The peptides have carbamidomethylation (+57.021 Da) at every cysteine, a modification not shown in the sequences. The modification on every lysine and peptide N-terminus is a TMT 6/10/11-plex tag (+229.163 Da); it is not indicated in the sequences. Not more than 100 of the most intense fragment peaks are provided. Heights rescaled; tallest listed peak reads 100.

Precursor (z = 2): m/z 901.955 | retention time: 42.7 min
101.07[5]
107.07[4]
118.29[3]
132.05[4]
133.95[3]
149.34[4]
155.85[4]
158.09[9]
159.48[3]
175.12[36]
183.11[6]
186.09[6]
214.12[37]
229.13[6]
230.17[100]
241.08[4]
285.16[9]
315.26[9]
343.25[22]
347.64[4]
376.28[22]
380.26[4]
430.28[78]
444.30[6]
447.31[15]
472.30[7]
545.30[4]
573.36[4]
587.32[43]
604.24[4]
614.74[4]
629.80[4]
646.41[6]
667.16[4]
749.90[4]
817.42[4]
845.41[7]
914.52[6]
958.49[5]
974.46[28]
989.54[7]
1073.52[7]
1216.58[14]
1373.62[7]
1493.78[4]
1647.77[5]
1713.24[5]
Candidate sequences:
1. LEDEEEVNADLAAR | 99%
Mods: only the fixed ones | Molecular formula: C72[13C]4H124N19[15N]O30 | Monoisotopic mass: 1801.8897 Da | Explained intensity: 75% | Backbone bonds with an ion: 9 of 13 | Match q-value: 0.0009 | Taxon: Mus musculus | Order taken from the database: N8-A9, L11-A13
What each peak is: intact tag = 230.17, y4 = 430.28, b3 = 587.32, int VN = 214.12, y1 = 175.12, b6 = 974.46, b1 = 343.25, y11 = 1216.58, a1 = 315.26, int VNA = 285.16, y1-NH3 = 158.09, b7 = 1073.52, b5 = 845.41, b2 = 472.30, b10 = 1373.62, int NA = 186.09, a2 = 444.30, y2-NH3 = 229.13, y9 = 958.49, y5 = 545.30, a5 = 817.42

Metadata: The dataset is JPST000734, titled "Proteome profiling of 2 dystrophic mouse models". The specimen is from Mus musculus. The sample: strain: C57BL/6 background; material: tibialis anterior muscle; health: mixed: healthy and Duchenne muscular dystrophy models; time: 80 weeks of age; multiplexed genotypes: wild type, mdx, mdx52 (3 mice each); fraction: IEF fraction 03. Peptides were generated by digestion with trypsin. Instrument and fragmentation method: Q Exactive, HCD.